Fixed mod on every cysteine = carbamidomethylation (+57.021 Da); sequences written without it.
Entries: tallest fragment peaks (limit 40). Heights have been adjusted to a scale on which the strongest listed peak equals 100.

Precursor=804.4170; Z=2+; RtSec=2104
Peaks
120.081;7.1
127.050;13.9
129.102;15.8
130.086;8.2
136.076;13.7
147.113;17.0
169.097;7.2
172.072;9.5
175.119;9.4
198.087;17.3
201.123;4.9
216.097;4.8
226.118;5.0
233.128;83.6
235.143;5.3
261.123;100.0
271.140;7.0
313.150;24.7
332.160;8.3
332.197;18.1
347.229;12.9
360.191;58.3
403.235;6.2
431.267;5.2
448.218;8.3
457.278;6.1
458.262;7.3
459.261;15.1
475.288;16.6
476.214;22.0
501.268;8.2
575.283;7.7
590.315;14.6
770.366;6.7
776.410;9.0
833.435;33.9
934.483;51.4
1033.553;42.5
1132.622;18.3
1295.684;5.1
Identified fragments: y1 147.113, y3 347.229, y4 475.288, y5 590.315, y7 776.410, y8 833.435, y9 934.483, y10 1033.553, y11 1132.622, y12 1295.684, b2 216.097, b3 313.150, b4 476.214, b5 575.283, y1-H2O 129.102, y1-NH3 130.086, y4-H2O 457.278, y4-NH3 458.262, b2-H2O 198.087, a4 448.218, int. AP 169.097, int. VT 201.123, int. PY-CO 233.128, int. PY 261.123, int. APY 332.160, int. PYV 360.191, int. PYVV 459.261, immonium Y 136.076
Possible sequences:
  (carb)-TAPYVVTGSVDQTVK | firm
Modified residues: carbamylation on the N-terminus
Formula: C70H114N18O25
Precursor mass error: -0.5 ppm
Observed mass: 1606.819 Da
Order taken from the database: T1-A2, S9-V10, T13-V14

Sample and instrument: Sample organism: Homo sapiens. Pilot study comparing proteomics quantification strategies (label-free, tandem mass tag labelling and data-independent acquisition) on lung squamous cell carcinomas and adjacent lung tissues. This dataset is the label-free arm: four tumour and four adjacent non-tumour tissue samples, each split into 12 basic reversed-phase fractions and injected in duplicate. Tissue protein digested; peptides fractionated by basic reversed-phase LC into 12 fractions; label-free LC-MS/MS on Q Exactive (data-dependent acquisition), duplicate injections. Experimental condition: material: lung tissue; clinical group: lung squamous cell carcinoma tumor; method: label-free LC-MS/MS, Q Exactive, basic reversed-phase fractionation; fraction: bRPLC fraction 10. Enzyme used for proteolysis: trypsin. Fragmentation mode: HCD.